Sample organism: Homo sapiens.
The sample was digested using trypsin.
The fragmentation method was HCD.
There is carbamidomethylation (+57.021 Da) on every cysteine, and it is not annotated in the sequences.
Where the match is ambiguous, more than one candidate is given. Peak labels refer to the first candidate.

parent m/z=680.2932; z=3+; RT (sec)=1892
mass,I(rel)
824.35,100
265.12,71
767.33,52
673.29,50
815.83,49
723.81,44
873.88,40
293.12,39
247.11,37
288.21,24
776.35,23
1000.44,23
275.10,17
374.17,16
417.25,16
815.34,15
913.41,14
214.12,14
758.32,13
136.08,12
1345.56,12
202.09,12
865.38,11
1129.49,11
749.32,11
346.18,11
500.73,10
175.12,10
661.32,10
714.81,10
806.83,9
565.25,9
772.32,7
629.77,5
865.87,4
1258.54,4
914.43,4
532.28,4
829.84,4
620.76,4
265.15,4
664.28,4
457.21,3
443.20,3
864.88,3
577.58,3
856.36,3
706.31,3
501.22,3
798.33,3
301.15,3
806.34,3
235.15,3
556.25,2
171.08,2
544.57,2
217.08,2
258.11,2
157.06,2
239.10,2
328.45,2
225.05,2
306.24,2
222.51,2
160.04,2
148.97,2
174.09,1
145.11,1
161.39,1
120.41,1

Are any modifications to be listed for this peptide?
No modification to report.

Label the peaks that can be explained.
175.12 is y1 +R, 288.21 is y2 +I, 417.25 is y3 +E, 532.28 is y4 +D, 661.32 is y5 +E, 776.35 is y6 +D, 913.41 is y7 +H, 457.21 is y7^2, 1000.44 is y8 +S, 500.73 is y8^2, 1129.49 is y9 +E, 565.25 is y9^2, 1258.54 is y10 +E, 629.77 is y10^2, 1345.56 is y11 +S, 673.29 is y11^2, 723.81 is y12^2 +T, 767.33 is y13^2 +S, 824.35 is y14^2 +N, 873.88 is y15^2 +V, 293.12 is b2 +EY, 556.25 is y9-18^2, 620.76 is y10-18^2, 664.28 is y11-18^2, 714.81 is y12-18^2, 758.32 is y13-18^2, 815.34 is y14-18^2, 815.83 is y14-17^2, 864.88 is y15-18^2, 865.38 is y15-17^2, 275.10 is b2-18, 374.17 is b3-18, 265.12 is a2, 174.09 is int NS-28, 202.09 is int NS, 214.12 is int VN, 217.08 is int SE, 301.15 is int VNS, 136.08 is imm(Y)

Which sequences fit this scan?
EYVNSTSEESHDEDEIR
Estimated probability: 99%